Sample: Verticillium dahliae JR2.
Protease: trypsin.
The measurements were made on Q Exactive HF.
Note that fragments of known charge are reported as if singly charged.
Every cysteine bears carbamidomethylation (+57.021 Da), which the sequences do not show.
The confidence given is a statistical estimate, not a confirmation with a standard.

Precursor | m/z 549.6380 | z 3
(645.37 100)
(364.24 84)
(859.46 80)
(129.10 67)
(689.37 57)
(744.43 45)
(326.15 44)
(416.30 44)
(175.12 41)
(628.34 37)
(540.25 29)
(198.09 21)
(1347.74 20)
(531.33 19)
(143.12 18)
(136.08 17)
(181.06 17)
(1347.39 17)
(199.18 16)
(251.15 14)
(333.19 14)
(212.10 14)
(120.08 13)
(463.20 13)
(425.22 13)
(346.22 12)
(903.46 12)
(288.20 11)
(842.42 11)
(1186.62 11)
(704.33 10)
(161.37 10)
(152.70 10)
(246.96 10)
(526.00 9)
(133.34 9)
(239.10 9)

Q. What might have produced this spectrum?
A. ILHPNNVDVNDKIR
Confidence: very high

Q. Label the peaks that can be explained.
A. 645.37 [y_5], 364.24 [b_3], 859.46 [y_7], 689.37 [b_6], 744.43 [y_6], 326.15 [internal-PNN], 416.30 [y_3], 175.12 [y_1], 628.34 [y_5-17], 531.33 [y_4], 199.18 [a_2], 251.15 [internal-LH], 212.10 [internal-PN], 425.22 [internal-PNNV], 346.22 [b_3-18], 903.46 [b_8], 288.20 [y_2], 842.42 [y_7-17], 1186.62 [y_10]

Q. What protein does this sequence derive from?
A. Chorismate mutase (BJF96_g3365, A0AA45ANK9), residues 176 to 189 (other genes whose proteins hold it: 1).

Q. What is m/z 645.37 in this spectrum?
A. At m/z 645.37 the ion is y_5, which denotes the last 5 residues (NDKIR), charge 1+.